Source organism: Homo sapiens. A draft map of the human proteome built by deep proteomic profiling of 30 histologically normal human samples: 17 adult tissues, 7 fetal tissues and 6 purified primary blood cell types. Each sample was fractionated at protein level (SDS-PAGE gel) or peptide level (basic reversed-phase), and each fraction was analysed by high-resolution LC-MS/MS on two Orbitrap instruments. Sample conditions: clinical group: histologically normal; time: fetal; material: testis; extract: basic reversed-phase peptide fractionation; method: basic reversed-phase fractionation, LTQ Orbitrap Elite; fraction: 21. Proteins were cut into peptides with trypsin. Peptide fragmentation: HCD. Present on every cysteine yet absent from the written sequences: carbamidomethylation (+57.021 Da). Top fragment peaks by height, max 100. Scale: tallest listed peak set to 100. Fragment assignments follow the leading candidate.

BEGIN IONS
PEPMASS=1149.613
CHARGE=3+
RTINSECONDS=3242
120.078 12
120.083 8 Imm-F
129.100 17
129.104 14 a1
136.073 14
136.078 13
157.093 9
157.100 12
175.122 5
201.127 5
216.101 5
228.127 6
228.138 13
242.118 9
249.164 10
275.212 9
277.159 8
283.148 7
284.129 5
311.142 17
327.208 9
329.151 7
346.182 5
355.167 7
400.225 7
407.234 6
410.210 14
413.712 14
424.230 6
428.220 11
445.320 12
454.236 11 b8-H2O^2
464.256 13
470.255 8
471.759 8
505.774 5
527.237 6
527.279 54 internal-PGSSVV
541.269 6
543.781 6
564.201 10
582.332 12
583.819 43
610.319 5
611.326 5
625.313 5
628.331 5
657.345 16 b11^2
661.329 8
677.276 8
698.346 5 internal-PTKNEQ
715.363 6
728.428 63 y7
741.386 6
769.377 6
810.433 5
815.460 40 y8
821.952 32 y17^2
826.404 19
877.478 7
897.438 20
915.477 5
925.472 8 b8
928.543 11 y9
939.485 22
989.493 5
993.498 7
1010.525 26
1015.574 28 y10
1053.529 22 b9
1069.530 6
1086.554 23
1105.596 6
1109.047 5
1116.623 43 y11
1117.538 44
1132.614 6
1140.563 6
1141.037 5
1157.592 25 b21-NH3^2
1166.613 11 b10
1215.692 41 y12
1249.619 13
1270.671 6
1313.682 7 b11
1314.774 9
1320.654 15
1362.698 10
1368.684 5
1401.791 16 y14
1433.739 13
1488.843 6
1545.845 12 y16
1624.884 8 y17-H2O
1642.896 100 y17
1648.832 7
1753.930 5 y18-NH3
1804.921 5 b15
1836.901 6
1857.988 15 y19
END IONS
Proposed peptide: [Carbamyl]-IAPTKNEQQLFYISQPGSSVVTSLSPGEAVKK
Estimated confidence: near certain
Modified residues: carbamylation on the N-terminus
Monoisotopic mass: 3445.8093 Da
Intensity explained: 45%
Backbone bonds with an ion: 14 of 31
Protein match: Double-strand break repair protein MRE11 (MRE11, P49959)
Order taken from the database: I1-Q8, Y12-I13, S14-Q15, G17-S18, S19-V20, P26-K32